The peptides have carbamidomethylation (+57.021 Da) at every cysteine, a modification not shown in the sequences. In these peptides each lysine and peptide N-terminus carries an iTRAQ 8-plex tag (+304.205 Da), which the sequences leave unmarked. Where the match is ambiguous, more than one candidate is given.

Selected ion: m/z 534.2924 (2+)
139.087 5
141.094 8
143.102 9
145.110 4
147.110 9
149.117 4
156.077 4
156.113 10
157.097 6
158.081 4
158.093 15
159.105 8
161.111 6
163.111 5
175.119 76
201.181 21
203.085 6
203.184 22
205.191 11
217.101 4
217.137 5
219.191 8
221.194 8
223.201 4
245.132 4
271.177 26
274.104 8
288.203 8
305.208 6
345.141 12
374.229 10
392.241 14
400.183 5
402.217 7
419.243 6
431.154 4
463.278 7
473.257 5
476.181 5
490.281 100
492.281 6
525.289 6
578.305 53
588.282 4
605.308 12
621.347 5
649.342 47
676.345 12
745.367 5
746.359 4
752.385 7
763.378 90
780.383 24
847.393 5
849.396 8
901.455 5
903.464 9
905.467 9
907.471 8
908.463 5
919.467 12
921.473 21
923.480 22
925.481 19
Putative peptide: SADAMLR
Confidence: 99%
Chemical formula: C37[13C]7H78N13[15N]O14S | Theoretical neutral mass: 1066.5748 Da | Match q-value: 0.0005 | Neutral mass: 1066.570 Da | Termini: one end was not made by the enzyme
Annotated peaks: y1-NH3 at 158.093 | y1 at 175.119 | internal AM at 203.085 | internal ML-CO at 217.137 | internal ML at 245.132 | y2-NH3 at 271.177 | y2 at 288.203 | b1 at 392.241 | y3-NH3 at 402.217 | y3 at 419.243 | b2 at 463.278 | y4-NH3 at 473.257 | y4 at 490.281 | parent-H2O^2 at 525.289 | b3 at 578.305 | y5-NH3 at 588.282 | y5 at 605.308 | a4 at 621.347 | b4 at 649.342 | y6 at 676.345 | b5 at 780.383

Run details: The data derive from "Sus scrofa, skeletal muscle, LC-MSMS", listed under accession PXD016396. The sample material stems from Sus scrofa domesticus. Digestion was done with trypsin. Setup: Orbitrap Fusion, HCD.